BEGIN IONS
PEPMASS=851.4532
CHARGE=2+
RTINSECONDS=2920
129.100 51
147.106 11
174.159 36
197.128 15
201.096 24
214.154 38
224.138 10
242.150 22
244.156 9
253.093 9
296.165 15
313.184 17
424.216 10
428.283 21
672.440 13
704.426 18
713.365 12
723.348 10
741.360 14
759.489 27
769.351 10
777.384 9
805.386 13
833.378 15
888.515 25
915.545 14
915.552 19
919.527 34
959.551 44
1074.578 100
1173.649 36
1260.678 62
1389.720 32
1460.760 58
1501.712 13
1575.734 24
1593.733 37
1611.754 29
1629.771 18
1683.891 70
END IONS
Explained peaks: y6+ (672.440), y8+ +ES (888.515), y9+ +A (959.551), y10+ +D (1074.578), y11+ +V (1173.649), y12+ +S (1260.678), y13+ +E (1389.720), y14+ +A (1460.760), b2+ +QL (242.150), b3+ +A (313.184), b2-H2O+ (224.138), b4-H2O+ (424.216), a2+ (214.154)
Ranking: {"QLAESVDAESGLLTLR": "99%"}
Molecular formula: C72H124N20O27 | Explained intensity: 45% | Backbone bonds with an ion: 8 of 15 | Measured neutral mass: 1700.892 Da | Order not fixed by the main ion series: Q1-L2, E9-S10, G11-R16

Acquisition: Proteolysis: trypsin.